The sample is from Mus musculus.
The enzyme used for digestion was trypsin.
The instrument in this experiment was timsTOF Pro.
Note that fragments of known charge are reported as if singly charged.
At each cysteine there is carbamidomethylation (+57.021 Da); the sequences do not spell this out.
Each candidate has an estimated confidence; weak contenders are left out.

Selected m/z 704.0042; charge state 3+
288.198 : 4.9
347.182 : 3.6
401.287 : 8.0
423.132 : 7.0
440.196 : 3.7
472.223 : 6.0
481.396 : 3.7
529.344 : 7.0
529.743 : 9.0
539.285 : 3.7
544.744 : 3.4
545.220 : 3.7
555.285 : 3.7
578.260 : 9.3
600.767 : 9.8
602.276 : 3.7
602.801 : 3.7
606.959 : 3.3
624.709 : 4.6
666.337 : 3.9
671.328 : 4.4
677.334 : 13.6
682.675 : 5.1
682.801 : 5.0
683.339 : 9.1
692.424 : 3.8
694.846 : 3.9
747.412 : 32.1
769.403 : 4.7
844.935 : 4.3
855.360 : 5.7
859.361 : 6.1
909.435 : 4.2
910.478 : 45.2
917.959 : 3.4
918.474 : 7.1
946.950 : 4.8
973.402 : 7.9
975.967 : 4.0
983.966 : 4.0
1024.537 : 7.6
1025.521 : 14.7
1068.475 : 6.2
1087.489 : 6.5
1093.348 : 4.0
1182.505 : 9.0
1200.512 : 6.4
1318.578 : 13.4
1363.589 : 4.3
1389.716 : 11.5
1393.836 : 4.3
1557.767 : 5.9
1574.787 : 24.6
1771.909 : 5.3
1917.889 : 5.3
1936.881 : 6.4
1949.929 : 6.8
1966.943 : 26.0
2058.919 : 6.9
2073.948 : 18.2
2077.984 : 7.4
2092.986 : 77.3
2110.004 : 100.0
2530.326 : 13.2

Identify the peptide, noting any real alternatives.
1) GSMM(ox)LWHNLNYW(diox)QLLR (prob. 85%)

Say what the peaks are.
288.198 (y2), 401.287 (y3), 423.132 (b4), 472.223 (b5-CH4SO), 529.344 (y4), 600.767 (b10++), 682.675 (precursor-CH4SO+++), 694.846 (y10++), 747.412 (y5), 855.360 (b13++), 859.361 (b7), 909.435 (y13-NH3++), 910.478 (y6), 917.959 (y13++), 973.402 (b8), 1024.537 (y7), 1068.475 (b9-H2O), 1182.505 (b10-H2O), 1200.512 (b10), 1363.589 (b11), 1557.767 (y11-NH3), 1574.787 (y11), 1917.889 (b15-H2O), 2110.004 (precursor)

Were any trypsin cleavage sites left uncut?
No.